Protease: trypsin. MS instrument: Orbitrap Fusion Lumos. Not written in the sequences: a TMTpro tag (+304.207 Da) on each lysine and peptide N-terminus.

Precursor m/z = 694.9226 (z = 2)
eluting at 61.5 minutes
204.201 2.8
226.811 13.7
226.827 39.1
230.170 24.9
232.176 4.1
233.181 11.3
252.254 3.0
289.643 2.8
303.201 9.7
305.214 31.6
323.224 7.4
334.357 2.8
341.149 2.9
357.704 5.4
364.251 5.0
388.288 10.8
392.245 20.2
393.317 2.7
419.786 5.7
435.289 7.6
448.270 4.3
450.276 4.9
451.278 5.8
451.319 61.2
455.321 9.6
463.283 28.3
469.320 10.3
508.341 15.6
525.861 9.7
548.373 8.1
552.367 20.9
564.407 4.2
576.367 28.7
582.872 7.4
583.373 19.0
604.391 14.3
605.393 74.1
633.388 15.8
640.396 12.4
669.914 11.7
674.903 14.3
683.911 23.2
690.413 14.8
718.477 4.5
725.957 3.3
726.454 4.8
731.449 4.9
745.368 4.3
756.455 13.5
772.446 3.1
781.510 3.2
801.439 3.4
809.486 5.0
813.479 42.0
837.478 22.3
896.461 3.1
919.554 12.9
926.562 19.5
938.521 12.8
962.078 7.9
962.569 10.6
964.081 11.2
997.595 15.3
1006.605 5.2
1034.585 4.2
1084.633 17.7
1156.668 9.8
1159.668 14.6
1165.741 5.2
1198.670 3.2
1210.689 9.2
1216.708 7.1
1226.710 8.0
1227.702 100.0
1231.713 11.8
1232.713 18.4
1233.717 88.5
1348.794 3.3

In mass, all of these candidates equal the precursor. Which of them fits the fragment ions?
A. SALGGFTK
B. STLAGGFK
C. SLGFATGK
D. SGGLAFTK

A, sequence SALGGFTK. b and y ions with a match: 13 for A, 4 for B, 5 for C and 7 for D.

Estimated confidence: 0.99
Fragment assignments:
305.21 tag ion
364.25 a1
392.25 b1
435.29 a2
451.32 y1
463.28 b2
548.37 a3
552.37 y2
576.37 b3
633.39 b4
690.41 b5
756.46 y4
809.49 a6
813.48 y5
837.48 b6
926.56 y6
938.52 b7
997.60 y7
Probably co-isolated: KTVLDGGSLPGK/3 at m/z 695.44, with y2 508.34, y3 605.39, y4 718.48, y7 919.55, y8 1034.59, b5 1165.74